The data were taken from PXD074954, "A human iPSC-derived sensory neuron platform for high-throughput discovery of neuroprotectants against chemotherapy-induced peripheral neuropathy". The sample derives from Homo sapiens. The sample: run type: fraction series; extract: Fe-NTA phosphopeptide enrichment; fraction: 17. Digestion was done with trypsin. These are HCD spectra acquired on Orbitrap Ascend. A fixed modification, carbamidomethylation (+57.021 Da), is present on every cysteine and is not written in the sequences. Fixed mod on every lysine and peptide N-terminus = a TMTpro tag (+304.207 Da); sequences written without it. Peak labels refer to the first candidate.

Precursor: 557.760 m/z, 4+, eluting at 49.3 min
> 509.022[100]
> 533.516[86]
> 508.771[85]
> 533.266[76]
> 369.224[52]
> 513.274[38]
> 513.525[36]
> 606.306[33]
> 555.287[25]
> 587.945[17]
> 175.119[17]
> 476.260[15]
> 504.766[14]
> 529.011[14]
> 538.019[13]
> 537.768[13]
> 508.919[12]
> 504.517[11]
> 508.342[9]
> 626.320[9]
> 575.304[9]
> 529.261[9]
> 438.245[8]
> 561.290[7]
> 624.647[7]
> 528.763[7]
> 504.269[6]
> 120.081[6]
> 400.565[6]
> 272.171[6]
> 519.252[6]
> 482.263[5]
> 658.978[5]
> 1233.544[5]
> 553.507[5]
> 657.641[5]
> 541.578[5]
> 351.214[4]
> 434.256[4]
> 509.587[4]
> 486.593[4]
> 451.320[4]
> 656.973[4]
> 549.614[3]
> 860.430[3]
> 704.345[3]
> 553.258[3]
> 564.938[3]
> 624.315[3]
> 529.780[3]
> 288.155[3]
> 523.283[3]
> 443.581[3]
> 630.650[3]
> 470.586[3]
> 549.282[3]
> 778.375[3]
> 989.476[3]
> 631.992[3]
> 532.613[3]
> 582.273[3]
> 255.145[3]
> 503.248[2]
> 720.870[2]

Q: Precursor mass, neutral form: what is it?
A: Subtract 1.00728 from the m/z and multiply the result by 4: 2227.011 Da.

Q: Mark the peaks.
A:
- 175.12: y1
- 272.17: y2
- 369.22: y3
- 541.58: y12³⁺
- 434.26: b1
- 606.31: b3
- 778.38: b10²⁺
- 519.25: b10³⁺
- 564.94: b11³⁺
- 255.15: y2-NH3
- 351.21: y3-H2O
- 438.25: y4-H3PO4
- 575.30: y5-H3PO4
- 288.16: y5-H3PO4²⁺
- 704.35: y6-H3PO4
- 533.27: p-H3PO4⁴⁺
- 553.26: p-H2O⁴⁺
- 553.51: p-NH3⁴⁺
- 533.52: p-H3PO4⁴⁺ M+1

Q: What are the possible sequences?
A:
- EGDVLRRS[Phospho]EEHS[Phospho]PPR [0.99]